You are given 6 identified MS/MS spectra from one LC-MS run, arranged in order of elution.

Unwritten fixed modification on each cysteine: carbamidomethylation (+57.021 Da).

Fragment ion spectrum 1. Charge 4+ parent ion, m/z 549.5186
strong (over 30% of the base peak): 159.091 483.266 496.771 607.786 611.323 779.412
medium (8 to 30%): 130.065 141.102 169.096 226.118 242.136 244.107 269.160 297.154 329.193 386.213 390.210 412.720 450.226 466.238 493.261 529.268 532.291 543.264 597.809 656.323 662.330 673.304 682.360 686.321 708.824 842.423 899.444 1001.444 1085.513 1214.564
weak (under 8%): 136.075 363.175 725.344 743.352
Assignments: 329.193: y3; 386.213: y4; 483.266: y5; 242.136: y5++; 611.323: y7; 682.360: y8; 779.412: y9; 390.210: y9++; 493.261: b5; 656.323: b6; 743.352: b7; 842.423: b8; 899.444: b9; 450.226: b9++; 1085.513: b10; 543.264: b10++; 1214.564: b11; 607.786: b11++; 673.304: b12++; 708.824: b13++; 466.238: y5-NH3; 725.344: b7-H2O; 363.175: b7-H2O++; 141.102: internal AP-CO; 169.096: internal AP; 226.118: internal PAG; 244.107: internal GW; 297.154: internal APAG; 136.075: imm(Y); 159.091: imm(W)
Top hit: GRHAAYSVGWEMAPAGAPGPGR (high, 99%)
Formula: C96H143N31O27S; Protein: Immunoglobulin superfamily member 8 (IGSF8, Q969P0); Precursor neutral mass: 2194.045 Da; Order not shown by the fragments: G1-A5, G16-A17, P20-R22

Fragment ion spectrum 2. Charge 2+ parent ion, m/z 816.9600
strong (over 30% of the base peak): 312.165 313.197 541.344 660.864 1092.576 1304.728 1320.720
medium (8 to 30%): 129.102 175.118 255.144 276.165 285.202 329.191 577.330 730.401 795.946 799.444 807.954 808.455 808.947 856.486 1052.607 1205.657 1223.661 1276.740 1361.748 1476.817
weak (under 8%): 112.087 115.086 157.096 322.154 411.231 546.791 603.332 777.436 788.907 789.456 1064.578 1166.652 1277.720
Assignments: 175.118: y1; 329.191: y3; 541.344: y5; 856.486: y8; 1052.607: y10; 1166.652: y12; 1223.661: y13; 1320.720: y14; 660.864: y14++; 1476.817: y15; 157.096: b2; 313.197: b3; 777.436: b9; 1092.576: b12; 546.791: b12++; 1205.657: b13; 603.332: b13++; 1304.728: b14; 1361.748: b15; 255.144: y2-NH3; 312.165: y3-NH3; 411.231: y4-NH3; 730.401: y15-NH3++; 129.102: a2; 285.202: a3; 1064.578: a12; 807.954: precursor-H2O++; 112.087: imm(R-NH3); 808.455: precursor-H2O++ M+1
Top hit: GVRPGGGPVSVELVGPR (high, 99%)
Formula: C71H121N23O21; Protein: Immunoglobulin superfamily member 8 (IGSF8, Q969P0); Precursor neutral mass: 1631.905 Da; Order not shown by the fragments: G1-V2, P8-V9, S10-E12

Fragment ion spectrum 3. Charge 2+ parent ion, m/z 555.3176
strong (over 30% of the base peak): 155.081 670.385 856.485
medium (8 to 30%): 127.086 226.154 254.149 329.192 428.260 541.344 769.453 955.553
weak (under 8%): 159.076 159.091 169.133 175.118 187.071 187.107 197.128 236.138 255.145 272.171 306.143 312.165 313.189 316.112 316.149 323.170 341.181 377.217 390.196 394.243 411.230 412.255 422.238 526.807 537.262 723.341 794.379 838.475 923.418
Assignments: 175.118: y1; 272.171: y2; 329.192: y3; 428.260: y4; 541.344: y5; 670.385: y6; 769.453: y7; 856.485: y8; 955.553: y9; 526.807: y10++; 155.081: b2; 254.149: b3; 341.181: b4; 255.145: y2-NH3; 312.165: y3-NH3; 411.230: y4-NH3; 236.138: b3-H2O; 323.170: b4-H2O; 422.238: b5-H2O; 127.086: a2; 226.154: a3; 313.189: a4; 169.133: internal PV-CO; 187.107: internal VS; 197.128: internal PV; 316.149: internal SVE
Top hit: GPVSVELVGPR (high, 99%)
Formula: C49H84N14O15; Protein: Immunoglobulin superfamily member 8 (IGSF8, Q969P0); Precursor neutral mass: 1108.621 Da; Order not shown by the fragments: none

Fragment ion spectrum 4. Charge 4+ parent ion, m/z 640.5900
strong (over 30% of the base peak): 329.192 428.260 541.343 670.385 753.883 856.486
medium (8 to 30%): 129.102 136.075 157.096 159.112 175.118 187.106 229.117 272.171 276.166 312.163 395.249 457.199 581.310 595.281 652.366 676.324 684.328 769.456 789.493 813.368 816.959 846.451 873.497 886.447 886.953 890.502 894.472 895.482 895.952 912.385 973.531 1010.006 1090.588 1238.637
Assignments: 175.118: y1; 272.171: y2; 329.192: y3; 428.260: y4; 541.343: y5; 670.385: y6; 769.456: y7; 856.486: y8; 816.959: y17++; 873.497: y18++; 973.531: y20++; 157.096: b2; 457.199: b5; 684.328: b8; 813.368: b9; 1238.637: b13; 753.883: b17++; 312.163: y3-NH3; 595.281: b7-H2O; 886.447: b20-H2O++; 886.953: b20-NH3++; 129.102: a2; 159.112: internal VS-CO; 187.106: internal VS; 229.117: internal VE
Top hit: GVGQDGVAELGVRPGGGPVSVELVGPR picked at isotope +1 (fairly high, 90%)
Formula: C110H184N34O36; Protein: Immunoglobulin superfamily member 8 (IGSF8, Q969P0); Precursor neutral mass: 2558.331 Da (M+1 peak); Order not shown by the fragments: G1-V2, G3-D5, G6-V7, G11-R13, P14-G17, P18-V19

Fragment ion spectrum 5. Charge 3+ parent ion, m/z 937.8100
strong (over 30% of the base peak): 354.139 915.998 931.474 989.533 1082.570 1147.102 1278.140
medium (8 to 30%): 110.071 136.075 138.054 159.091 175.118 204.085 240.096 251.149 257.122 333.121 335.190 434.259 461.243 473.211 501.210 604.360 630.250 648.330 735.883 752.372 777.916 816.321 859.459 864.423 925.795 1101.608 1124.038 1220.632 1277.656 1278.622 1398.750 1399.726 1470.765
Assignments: 335.190: y3; 434.259: y4; 604.360: y6; 1101.608: y11; 1398.750: y14; 777.916: y15++; 859.459: y16++; 915.998: y17++; 989.533: y18++; 1082.570: y19++; 1147.102: y20++; 1220.632: y21++; 1277.656: y22++; 257.122: b2; 240.096: b2-NH3; 354.139: b3-NH3; 501.210: b4-NH3; 630.250: b5-NH3; 816.321: b6-NH3; 1124.038: b19-NH3++; 931.474: precursor-H2O+++; 136.075: imm(Y); 159.091: imm(W)
Top hit: QQNFEWFLYRPEAPDTALGIVSTK picked at isotope +1 (fairly high, 90%)
Formula: C130H192N32O38; Protein: Immunoglobulin superfamily member 8 (IGSF8, Q969P0); Precursor neutral mass: 2810.408 Da (M+1 peak); Order not shown by the fragments: P11-A13, P14-L18, G19-I20, S22-K24

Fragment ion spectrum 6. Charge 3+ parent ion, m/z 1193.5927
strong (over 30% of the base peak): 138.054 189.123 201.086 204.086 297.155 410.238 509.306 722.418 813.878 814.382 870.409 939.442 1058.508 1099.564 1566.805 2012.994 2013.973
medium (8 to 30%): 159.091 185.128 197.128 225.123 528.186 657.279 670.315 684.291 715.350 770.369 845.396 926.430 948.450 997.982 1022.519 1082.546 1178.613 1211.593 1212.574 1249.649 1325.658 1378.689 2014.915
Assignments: 189.123: y2; 845.396: y9; 1058.508: y12; 1566.805: y17; 185.128: b2; 715.350: b6; 1099.564: b9; 1325.658: b11; 813.878: b14++; 1211.593: b22++; 770.369: y8-H2O; 1082.546: b9-NH3; 1178.613: b10-H2O; 948.450: b17-H2O++; 997.982: b18-H2O++; 197.128: internal VP; 201.086: internal AE; 297.155: internal PAQ; 410.238: internal PAQL; 509.306: internal PAQLV; 159.091: imm(W); 814.382: b14++ M+1
Top hit: LAASWWVERPEDGELSSVPAQLVGGVGQDGVAELG (fairly high, 90%)
Formula: C158H244N42O53; Protein: Immunoglobulin superfamily member 8 (IGSF8, Q969P0); Precursor neutral mass: 3577.756 Da; Order not shown by the fragments: L1-A2, A3-W6, V7-R9, P10-E11, D12-E14, L15-V18, P19-L22, G24-V26, G27-E33, L34-G35

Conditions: The sample was taken from Homo sapiens. Note that fragmentation was by HCD.